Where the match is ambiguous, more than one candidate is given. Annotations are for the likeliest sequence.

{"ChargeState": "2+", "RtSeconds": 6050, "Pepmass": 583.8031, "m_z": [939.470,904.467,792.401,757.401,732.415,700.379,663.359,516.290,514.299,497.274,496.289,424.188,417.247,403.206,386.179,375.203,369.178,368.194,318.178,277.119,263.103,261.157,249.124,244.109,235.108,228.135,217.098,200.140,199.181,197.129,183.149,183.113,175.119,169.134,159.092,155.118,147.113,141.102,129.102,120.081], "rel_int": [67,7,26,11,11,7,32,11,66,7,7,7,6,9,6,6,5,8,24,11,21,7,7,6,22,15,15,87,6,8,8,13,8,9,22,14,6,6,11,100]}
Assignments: 175.119 (y1 +R), 403.206 (y3 +NN), 516.290 (y4 +I), 663.359 (y5 +F), 792.401 (y6 +E), 939.470 (y7 +F), 228.135 (b2 +NI), 375.203 (b3 +F), 386.179 (y3-17), 200.140 (a2), 249.124 (int FE-28), 277.119 (int FE), 424.188 (int FEF), 120.081 (immonium F)
Sequence: NIFEFINNR
Posterior probability: 99%
Modifications: none; Elemental formula: C53H79N15O15; Calculated mass: 1165.5880 Da; Error: +3.1 ppm; Intensity explained: 54%; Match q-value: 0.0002; Protein: Polysaccharide chain length determinant N-terminal domain-containing protein (HMPREF0397_1961, D5RFH6); Taxon: Fusobacterium nucleatum; Observed mass: 1165.592 Da; Order taken from the database: N1-I2
Probably co-isolated: FDFGWPVGNK, charge 2, m/z 583.79; its peaks: 147.113 (y1), 261.157 (y2), 263.103 (b2), 318.178 (y3), 417.247 (y4), 514.299 (y5), 700.379 (y6), 757.401 (y7), 904.467 (y8)

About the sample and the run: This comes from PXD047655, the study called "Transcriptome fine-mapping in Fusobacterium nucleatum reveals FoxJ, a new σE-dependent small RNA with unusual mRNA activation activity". Organism of origin: Fusobacterium nucleatum subsp. nucleatum ATCC 23726. The sample: strain: ATCC 23726; material: cells; genome: NZ_CP028109.1. Proteins were subjected to digestion with trypsin. The mass spectrometer used was Orbitrap Fusion, with HCD as the fragmentation method.